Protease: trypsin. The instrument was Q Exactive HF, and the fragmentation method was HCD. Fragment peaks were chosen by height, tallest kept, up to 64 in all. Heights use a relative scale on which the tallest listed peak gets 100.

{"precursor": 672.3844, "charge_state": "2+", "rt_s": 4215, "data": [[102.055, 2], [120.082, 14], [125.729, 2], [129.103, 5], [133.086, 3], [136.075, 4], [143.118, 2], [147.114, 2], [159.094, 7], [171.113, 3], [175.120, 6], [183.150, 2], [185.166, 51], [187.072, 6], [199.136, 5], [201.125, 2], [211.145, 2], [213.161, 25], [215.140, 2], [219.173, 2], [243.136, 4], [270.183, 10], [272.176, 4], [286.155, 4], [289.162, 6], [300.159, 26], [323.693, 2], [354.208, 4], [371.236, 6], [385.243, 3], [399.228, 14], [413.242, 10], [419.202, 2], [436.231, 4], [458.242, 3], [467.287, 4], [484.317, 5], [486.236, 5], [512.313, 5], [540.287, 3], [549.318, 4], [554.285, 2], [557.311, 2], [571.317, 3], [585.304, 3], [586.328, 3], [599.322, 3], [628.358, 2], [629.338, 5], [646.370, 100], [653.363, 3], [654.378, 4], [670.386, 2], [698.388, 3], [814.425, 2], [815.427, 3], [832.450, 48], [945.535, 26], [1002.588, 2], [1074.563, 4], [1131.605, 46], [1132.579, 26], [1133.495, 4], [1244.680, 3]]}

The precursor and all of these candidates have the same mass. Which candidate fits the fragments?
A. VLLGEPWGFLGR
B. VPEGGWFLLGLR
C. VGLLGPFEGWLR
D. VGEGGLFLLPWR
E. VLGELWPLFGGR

E = VLGELWPLFGGR.

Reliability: 99%
Peak identities: 175.120: y1 | 289.162: y3 | 436.231: y4 | 549.318: y5 | 646.370: y6 | 323.693: y6 2+ | 832.450: y7 | 945.535: y8 | 1074.563: y9 | 1131.605: y10 | 1244.680: y11 | 213.161: b2 | 270.183: b3 | 399.228: b4 | 512.313: b5 | 698.388: b6 | 419.202: y4-NH3 | 629.338: y6-NH3 | 815.427: y7-NH3 | 185.166: a2 | 484.317: a5 | 143.118: int(LG-CO) | 171.113: int(LG) | 183.150: int(PL-CO) | 187.072: int(GE) | 211.145: int(PL) | 215.140: int(EL-CO) | 243.136: int(EL) | 300.159: int(LGE) | 413.242: int(LGEL) | 486.236: int(GELW) | 102.055: imm(E) | 120.082: imm(F) | 159.094: imm(W)